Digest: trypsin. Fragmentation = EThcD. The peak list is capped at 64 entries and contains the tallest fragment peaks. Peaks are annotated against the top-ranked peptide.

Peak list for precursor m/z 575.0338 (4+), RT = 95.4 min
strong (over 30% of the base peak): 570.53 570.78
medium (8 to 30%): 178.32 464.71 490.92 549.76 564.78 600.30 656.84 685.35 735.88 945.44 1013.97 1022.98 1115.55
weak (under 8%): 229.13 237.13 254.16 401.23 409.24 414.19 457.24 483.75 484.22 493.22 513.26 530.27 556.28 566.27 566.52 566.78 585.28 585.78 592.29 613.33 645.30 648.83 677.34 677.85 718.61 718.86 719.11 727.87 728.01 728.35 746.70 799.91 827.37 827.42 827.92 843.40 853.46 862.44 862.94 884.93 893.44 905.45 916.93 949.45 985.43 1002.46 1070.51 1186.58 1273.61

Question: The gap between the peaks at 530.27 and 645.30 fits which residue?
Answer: The spacing comes out at 115.03. That corresponds to aspartate (D), residue mass 115.03.

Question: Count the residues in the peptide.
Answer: 20 residues in total.

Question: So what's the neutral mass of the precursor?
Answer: 2296.106 Da, i.e. (m/z − 1.00728) × 4.

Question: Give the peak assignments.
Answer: 570.78 -> parent-17^4, 570.53 -> parent-18^4, 600.30 -> y10^2, 685.35 -> y12^2, 945.44 -> c8, 1013.97 -> c18^2, 735.88 -> y13^2, 656.84 -> y11^2, 1022.98 -> z18^2, 564.78 -> y9^2, 1115.55 -> c10, 490.92 -> y13^3, 549.76 -> b10^2, 464.71 -> b8^2, 592.29 -> z10^2, 530.27 -> c4, 884.93 -> z16^2, 414.19 -> b7^2, 843.40 -> c15^2, 1273.61 -> c12, 728.35 -> z19^3 M+1, 484.22 -> b9-18^2, 613.33 -> z5, 1002.46 -> c9, 949.45 -> z17^2, 1070.51 -> c19^2, 585.78 -> b11^2 M+1, 585.28 -> b11^2, 645.30 -> c5, 827.92 -> z15^2 M+1, 727.87 -> z13^2, 409.24 -> z3, 1186.58 -> c11, 401.23 -> c3, 827.42 -> z15^2, 728.01 -> z19^3, 493.22 -> b9^2, 827.37 -> b7, 254.16 -> c2, 985.43 -> b9, 799.91 -> y14^2, 916.93 -> c16^2, 648.83 -> z11^2, 237.13 -> b2, 677.85 -> z12^2 M+1, 677.34 -> z12^2, 457.24 -> y12^3

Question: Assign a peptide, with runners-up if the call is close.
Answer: VHFEDAQTGIASEPWFGHLR [99%]

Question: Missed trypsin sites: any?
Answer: Zero.